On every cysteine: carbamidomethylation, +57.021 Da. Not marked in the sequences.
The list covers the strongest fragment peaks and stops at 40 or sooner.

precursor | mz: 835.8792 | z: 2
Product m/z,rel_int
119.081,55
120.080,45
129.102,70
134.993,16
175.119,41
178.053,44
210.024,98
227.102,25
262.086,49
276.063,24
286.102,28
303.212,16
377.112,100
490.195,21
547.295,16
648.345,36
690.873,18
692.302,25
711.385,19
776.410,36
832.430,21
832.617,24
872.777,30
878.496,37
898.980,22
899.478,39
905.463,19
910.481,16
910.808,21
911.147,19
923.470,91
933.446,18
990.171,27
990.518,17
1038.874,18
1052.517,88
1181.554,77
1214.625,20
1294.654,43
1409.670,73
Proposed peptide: TCDLEEFQTCLVR
Certainty: near certain
Modifications: only the fixed ones | Chemical formula: C69H111N19O25S2 | Mass error: -0.1 ppm | Intensity explained: 50% | Cleavages seen: 9 of 12 | Residues whose order the peaks leave open: T1-C2, C10-V12
Peak assignments: y1 at 175.12 | y4 at 547.30 | y5 at 648.35 | y6 at 776.41 | y7 at 923.47 | y8 at 1052.52 | y9 at 1181.55 | y10 at 1294.65 | y11 at 1409.67 | b2 at 262.09 | b3 at 377.11 | b4 at 490.20 | y7-H2O at 905.46 | int CD at 276.06 | imm. F at 120.08

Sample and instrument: The study's record names Homo sapiens and Mus musculus. Digestion enzyme: trypsin. Mass spectrometer: Q Exactive.